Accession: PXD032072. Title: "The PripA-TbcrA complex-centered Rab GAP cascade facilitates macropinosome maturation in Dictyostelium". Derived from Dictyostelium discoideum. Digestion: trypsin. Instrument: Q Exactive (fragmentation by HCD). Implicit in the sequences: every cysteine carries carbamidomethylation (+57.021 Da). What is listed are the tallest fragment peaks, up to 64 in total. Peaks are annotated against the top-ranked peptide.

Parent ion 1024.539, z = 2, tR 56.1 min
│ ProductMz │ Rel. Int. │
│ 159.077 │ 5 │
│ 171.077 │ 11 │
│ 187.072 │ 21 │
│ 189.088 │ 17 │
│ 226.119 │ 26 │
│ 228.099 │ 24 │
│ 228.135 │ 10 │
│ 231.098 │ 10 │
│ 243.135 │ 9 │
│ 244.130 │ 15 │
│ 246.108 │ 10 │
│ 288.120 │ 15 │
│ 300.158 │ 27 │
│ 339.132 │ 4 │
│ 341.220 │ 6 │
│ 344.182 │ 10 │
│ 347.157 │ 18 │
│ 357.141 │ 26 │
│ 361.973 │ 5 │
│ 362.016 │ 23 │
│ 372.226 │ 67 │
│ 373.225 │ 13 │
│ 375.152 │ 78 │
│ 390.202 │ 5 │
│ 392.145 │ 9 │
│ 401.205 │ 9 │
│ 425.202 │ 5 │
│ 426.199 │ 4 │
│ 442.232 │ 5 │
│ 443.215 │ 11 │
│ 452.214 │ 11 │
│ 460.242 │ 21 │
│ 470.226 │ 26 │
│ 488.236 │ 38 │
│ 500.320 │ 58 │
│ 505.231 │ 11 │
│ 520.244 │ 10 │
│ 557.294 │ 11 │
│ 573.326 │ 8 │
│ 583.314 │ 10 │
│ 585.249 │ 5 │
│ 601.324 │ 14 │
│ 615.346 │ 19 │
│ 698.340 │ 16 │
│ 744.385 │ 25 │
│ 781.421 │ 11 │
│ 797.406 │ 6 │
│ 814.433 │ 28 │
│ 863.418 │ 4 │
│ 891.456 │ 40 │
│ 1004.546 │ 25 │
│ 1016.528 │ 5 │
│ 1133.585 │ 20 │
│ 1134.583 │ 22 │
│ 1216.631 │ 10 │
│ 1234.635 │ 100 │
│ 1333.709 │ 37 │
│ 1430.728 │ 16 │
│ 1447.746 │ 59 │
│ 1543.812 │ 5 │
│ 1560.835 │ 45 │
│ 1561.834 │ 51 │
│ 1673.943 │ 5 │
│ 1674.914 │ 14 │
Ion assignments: 159.077 is int. TG | 171.077 is b2-H2O | 187.072 is int. GE | 189.088 is b2 | 226.119 is int. PQ | 228.099 is b3-H2O | 228.135 is int. LN | 231.098 is int. TE | 243.135 is int. EI | 244.130 is int. DK | 246.108 is b3 | 288.120 is int. TGE | 300.158 is int. GEI | 341.220 is int. ILN | 344.182 is int. TEI | 347.157 is a4 | 357.141 is b4-H2O | 372.226 is y3 | 375.152 is b4 | 390.202 is int. EIF | 392.145 is int. FED | 401.205 is int. TGEI | 460.242 is a5 | 470.226 is b5-H2O | 488.236 is b5 | 500.320 is y4 | 505.231 is int. IFED | 520.244 is int. FEDK | 573.326 is a6 | 583.314 is b6-H2O | 601.324 is b6 | 615.346 is y5 | 698.340 is b7-NH3 | 744.385 is y6 | 797.406 is b8-NH3 | 814.433 is b8 | 891.456 is y7 | 1004.546 is y8 | 1133.585 is y9 | 1134.583 is y9 13C | 1216.631 is y10-H2O | 1234.635 is y10 | 1333.709 is y11 | 1430.728 is y12-NH3 | 1447.746 is y12 | 1543.812 is y13-NH3 | 1560.835 is y13 | 1561.834 is y13 13C
Candidates: {"STGEILNVTEIFEDKPQK": 0.99}
Modified residues: none; Matched intensity: 89%; Residues the ladder does not order: S1-T2, P16-K18